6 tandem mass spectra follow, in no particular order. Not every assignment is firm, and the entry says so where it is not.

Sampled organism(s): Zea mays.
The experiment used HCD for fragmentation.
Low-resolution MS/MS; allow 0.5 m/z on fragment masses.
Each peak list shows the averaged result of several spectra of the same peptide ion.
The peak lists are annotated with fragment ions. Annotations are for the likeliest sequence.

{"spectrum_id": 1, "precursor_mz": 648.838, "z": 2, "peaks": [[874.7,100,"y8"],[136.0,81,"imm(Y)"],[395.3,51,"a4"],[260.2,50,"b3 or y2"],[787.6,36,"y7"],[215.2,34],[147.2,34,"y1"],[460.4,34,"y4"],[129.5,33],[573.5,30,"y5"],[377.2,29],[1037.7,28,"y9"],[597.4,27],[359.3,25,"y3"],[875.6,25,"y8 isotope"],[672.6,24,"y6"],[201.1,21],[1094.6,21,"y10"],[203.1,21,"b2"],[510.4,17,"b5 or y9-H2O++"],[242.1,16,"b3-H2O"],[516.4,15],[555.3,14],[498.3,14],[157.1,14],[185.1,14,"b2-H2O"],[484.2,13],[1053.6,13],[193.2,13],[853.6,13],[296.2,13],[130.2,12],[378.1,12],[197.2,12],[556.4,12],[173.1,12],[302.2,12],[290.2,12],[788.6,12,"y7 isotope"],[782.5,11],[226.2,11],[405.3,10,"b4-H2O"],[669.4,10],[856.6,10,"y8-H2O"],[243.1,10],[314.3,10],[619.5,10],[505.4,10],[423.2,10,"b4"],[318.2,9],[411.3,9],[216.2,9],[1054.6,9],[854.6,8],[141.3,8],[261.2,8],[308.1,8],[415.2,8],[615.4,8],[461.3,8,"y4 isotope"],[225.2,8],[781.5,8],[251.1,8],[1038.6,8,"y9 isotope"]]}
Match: SN(deam)GYSDVITVIK - 99%
Modifications: deamidation on N2
Formula: C57H93N13O21

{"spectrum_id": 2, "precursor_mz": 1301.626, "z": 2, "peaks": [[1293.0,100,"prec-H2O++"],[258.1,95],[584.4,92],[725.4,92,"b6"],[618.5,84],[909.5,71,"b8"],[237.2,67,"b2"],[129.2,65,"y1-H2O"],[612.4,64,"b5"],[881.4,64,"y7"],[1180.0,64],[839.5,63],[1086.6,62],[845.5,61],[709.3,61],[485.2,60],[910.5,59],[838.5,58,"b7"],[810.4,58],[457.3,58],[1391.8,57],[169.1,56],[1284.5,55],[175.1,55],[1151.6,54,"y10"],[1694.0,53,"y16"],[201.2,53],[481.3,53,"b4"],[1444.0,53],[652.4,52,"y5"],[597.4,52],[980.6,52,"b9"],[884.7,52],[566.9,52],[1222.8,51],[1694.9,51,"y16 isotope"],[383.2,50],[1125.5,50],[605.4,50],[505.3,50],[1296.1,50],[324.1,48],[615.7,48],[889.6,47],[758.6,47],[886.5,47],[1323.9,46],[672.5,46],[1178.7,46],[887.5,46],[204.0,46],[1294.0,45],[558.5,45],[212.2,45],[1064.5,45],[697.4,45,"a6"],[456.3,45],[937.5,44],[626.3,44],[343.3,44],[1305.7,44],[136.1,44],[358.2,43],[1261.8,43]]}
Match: VHEDMLLAASEALAAQATQENFDK - 90%
Modifications: none
Formula: C111H176N30O40S

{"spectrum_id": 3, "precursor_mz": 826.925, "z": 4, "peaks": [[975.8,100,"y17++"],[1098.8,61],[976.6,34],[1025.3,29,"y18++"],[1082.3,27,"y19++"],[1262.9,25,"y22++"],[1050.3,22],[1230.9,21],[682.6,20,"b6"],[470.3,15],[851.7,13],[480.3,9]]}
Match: VLEINLVTYPNVADAILANGM(ox)FSHYDRPR - 60%

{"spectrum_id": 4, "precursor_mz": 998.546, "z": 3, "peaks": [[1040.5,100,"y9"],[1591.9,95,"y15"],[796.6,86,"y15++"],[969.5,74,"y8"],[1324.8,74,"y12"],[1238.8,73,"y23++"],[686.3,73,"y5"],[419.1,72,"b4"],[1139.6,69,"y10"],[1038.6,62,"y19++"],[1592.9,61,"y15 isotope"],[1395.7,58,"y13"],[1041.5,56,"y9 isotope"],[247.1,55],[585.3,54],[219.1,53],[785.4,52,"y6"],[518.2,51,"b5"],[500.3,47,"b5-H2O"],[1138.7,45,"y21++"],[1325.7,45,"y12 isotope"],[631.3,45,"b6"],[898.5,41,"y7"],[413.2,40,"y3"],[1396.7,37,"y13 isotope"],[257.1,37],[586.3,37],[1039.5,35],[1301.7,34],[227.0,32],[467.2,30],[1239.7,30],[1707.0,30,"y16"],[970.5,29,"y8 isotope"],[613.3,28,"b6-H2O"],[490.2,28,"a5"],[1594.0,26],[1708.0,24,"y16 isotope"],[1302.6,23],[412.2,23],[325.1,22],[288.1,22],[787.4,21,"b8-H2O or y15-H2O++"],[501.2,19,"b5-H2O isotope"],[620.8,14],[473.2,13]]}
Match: TAVFVLSSLQQIDPVAGQVAALVLC(cam)HTR - 99%
Modifications: carbamidomethylation on C25
Formula: C133H221N37O39S

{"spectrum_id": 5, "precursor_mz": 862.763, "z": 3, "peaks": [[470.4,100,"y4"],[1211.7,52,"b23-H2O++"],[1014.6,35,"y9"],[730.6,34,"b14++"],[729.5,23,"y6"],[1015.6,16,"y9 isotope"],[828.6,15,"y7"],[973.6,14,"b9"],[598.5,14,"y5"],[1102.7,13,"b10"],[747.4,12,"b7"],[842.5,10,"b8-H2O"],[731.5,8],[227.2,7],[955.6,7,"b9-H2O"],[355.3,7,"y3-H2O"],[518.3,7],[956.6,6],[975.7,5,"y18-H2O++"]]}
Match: TPSFADQLIEADNGLGEVMKPPEK - 90%
Modifications: none
Formula: C113H180N28O39S

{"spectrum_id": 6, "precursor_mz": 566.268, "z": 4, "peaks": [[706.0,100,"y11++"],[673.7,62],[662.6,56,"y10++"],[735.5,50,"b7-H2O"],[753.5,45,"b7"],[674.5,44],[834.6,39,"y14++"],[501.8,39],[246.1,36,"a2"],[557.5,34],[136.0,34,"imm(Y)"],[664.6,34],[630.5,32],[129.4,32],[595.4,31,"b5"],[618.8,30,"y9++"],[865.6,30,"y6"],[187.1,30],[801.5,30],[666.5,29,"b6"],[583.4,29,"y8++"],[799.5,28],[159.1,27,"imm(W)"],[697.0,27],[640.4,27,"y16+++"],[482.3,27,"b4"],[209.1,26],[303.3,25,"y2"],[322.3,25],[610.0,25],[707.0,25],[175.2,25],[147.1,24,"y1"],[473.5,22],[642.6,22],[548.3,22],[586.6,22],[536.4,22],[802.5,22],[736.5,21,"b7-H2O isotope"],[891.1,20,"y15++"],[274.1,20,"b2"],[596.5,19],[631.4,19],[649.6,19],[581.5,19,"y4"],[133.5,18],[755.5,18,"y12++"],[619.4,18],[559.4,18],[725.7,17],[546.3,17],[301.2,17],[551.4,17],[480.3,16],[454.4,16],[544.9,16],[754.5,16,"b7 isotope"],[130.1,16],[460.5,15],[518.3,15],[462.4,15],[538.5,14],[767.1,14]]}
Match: SWAHLASVSSAYHHM(ox)YDRK - 99%
Modifications: oxidation on M15
Formula: C100H144N30O29S